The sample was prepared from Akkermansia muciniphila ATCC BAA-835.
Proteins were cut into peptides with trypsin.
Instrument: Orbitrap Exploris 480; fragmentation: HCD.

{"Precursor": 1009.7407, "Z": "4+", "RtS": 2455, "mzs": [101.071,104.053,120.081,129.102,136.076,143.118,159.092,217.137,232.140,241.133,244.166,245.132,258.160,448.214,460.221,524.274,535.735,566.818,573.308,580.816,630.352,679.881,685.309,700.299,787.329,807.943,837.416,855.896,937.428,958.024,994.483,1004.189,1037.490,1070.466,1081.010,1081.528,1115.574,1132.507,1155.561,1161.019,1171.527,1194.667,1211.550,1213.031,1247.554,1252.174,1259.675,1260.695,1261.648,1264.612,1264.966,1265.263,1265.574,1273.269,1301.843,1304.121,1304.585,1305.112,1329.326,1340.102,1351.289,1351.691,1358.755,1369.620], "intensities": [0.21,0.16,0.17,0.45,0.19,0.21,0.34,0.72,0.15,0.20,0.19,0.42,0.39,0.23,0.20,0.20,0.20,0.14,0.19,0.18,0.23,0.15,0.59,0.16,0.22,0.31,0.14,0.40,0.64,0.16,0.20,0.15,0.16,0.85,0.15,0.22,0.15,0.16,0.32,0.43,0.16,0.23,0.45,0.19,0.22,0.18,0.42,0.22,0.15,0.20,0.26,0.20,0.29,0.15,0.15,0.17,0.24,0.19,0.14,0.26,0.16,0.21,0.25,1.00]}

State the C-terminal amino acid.
R, arginine.

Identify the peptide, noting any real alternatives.
1) MLSQLFGNRLVVANATGCSSIYGGNLPTTPWSHDSEGR (99%)

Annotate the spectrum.
imm. Q (101.07); imm. M (104.05); imm. F (120.08); imm. Y (136.08); imm. W (159.09); a2 (217.14); y2 (232.14); b2 (245.13); y4 (448.21); b4 (460.22); b9 2+ (524.27); y9 2+ (535.74); b5 (573.31); b10 2+ (580.82); b11 2+ (630.35); b12 2+ (679.88); y12 2+ (685.31); y6 (700.30); y7 (787.33); b15 2+ (807.94); y16 2+ (855.90); y17 2+ (937.43); y19 2+ (1037.49); y9 (1070.47); y20 2+ (1081.01); y21 2+ (1132.51); y22 2+ (1161.02); y10 (1171.53); y23 2+ (1211.55); b11 (1259.68); y36 3+ (1264.61); b12 (1358.76); y12 (1369.62)

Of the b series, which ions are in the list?
b2, b4, b5, b9, b10, b11, b12 and b15.